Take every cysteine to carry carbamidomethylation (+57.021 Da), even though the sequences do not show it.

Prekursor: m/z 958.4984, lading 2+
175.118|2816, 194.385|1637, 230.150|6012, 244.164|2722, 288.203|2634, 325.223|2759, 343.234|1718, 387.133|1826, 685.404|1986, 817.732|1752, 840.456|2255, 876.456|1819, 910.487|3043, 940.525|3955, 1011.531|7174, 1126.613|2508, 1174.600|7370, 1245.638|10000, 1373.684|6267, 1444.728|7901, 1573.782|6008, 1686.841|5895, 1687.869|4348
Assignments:
175.118: y1 +R
288.203: y2 +L
910.487: y8
1011.531: y9 +T
1174.600: y10 +Y
1245.638: y11 +A
1373.684: y12 +Q
1444.728: y13 +A
1573.782: y14 +E
1686.841: y15 +L
230.150: b2 +TK
343.234: b3 +L
325.223: b3-H2O
Suggested sequence: TKLEAQAYTAYLSGMLR (99%)
Mods: none
Precursor error: -2.7 ppm
Share of listed intensity explained: 74%
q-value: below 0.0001
Species: Homo sapiens
Precursor neutral mass: 1914.982 Da

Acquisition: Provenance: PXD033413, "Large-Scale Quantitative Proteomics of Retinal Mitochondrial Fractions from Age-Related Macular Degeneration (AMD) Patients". Sample from Homo sapiens. Experimental condition: material: retinal pigment epithelium, organelle-enriched fraction; clinical group: early AMD (Minnesota Grading System stage 2). Peptides were produced with trypsin as the protease. The spectra were recorded on Orbitrap Fusion Lumos.